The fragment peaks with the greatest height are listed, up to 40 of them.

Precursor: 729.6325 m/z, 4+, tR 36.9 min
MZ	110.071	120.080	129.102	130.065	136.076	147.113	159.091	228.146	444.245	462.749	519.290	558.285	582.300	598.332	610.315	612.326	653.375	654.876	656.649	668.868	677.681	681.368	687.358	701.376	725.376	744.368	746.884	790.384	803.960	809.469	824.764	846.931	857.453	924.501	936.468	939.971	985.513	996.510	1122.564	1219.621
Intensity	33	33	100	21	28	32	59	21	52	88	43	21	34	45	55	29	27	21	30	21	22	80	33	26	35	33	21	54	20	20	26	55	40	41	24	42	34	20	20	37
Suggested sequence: ARPEQVKDLWISSWPHQLWNPAEK (secure)
PTMs: none | Chemical formula: C135H199N37O36 | Calculated monoisotopic mass: 2914.4878 Da | Precursor mass error: +4.5 ppm | Bonds covered: 16 of 23 | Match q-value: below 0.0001 | Protein match: Exodeoxyribonuclease III Xth (Amuc_0958, B2UQQ5) | Measured neutral mass: 2914.501 Da | Residues whose order the peaks leave open: A1-R2, P3-Q5, S12-W14, P21-E23
Ions assigned: 110.07: immonium H | 129.10: y(1)-H2O+ | 147.11: y(1)+ | 159.09: immonium W | 228.15: b(2)+ | 444.25: y(4)+ | 462.75: b(8)++ | 519.29: b(9)++ | 558.29: y(5)+ | 582.30: b(5)+ | 610.32: y(10)++ | 612.33: b(10)++ | 653.38: a(6)+ | 668.87: b(11)++ | 681.37: b(6)+ | 725.38: p-NH3++++ | 744.37: y(6)+ | 790.38: y(13)++ | 809.47: b(7)+ | 824.76: b(20)+++ | 846.93: y(14)++ | 857.45: y(7)+ | 924.50: b(8)+ | 939.97: y(15)++ | 985.51: y(8)+ | 996.51: y(16)++ | 1122.56: y(9)+ | 1219.62: y(10)+

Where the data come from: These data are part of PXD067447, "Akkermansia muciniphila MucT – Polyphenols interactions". This one is from Akkermansia muciniphila ATCC BAA-835. Recorded for this sample: strain: MucT (ATCC BAA-835); material: cells; medium: basal medium; treatment: vehicle control; time: 21 h. The protease used was trypsin. Spectra were recorded on Orbitrap Exploris 480 using HCD fragmentation.